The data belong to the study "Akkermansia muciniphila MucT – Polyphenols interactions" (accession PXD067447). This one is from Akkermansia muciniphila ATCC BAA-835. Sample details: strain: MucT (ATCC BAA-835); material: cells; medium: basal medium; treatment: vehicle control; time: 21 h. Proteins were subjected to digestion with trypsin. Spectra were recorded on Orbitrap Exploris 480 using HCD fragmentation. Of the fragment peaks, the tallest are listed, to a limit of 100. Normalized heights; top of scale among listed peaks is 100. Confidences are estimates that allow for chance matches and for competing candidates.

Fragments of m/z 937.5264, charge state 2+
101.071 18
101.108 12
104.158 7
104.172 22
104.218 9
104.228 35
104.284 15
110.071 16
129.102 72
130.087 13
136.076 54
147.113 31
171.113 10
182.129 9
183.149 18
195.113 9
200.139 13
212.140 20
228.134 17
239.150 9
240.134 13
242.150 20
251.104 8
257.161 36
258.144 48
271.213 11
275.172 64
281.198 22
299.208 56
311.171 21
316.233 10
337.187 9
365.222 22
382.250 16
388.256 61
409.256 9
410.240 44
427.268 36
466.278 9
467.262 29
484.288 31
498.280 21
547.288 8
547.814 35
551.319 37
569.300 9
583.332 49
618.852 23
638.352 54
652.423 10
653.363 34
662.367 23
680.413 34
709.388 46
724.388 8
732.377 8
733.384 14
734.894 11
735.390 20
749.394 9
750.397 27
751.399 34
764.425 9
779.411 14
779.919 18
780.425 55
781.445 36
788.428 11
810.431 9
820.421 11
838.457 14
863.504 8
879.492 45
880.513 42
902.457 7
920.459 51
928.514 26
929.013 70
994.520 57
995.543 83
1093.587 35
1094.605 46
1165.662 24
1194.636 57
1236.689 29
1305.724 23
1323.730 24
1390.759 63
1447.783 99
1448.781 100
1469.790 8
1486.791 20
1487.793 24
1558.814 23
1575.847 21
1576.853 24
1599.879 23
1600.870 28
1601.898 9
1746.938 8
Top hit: KAVQGPVTVDVAASYLQK (almost certain)
Precursor mass error: +3.9 ppm
Matched intensity: 78%
Bond coverage: 15 of 17
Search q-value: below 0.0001
From protein: Glucosamine-6-phosphate deaminase (nagB, B2UN29)
Observed mass: 1873.038 Da
Peak assignments:
101.071	immonium Q
101.108	a1
129.102	y1-H2O
130.087	y1-NH3
136.076	immonium Y
147.113	y1
171.113	int. AV
182.129	b2-H2O
200.139	b2
228.134	int. VQ
242.150	int. LQ
251.104	int. SY
257.161	y2-H2O
258.144	y2-NH3
271.213	a3
275.172	y2
281.198	b3-H2O
299.208	b3
388.256	y3
409.256	b4-H2O
410.240	b4-NH3
427.268	b4
466.278	b5-H2O
467.262	b5-NH3
484.288	b5
498.280	b10²⁺
547.814	b11²⁺
551.319	y4
583.332	b12²⁺
618.852	b13²⁺
638.352	y5
653.363	b14-H2O²⁺
662.367	b14²⁺
680.413	b7
709.388	y6
724.388	y14²⁺
734.894	b15-H2O²⁺
735.390	b15-NH3²⁺
764.425	b8-NH3
779.411	y15-H2O²⁺
779.919	y15-H2O²⁺+i
780.425	y7
788.428	y15²⁺
863.504	b9-NH3
879.492	y8
928.514	precursor-H2O²⁺
929.013	precursor-NH3²⁺
994.520	y9
995.543	b10
1093.587	y10
1165.662	b12
1194.636	y11
1236.689	b13
1305.724	b14-H2O
1323.730	b14
1390.759	y13
1447.783	y14
1448.781	y14+i
1486.791	b15
1487.793	b15+i
1558.814	y15-NH3
1575.847	y15
1576.853	y15+i
1599.879	b16
1600.870	b16+i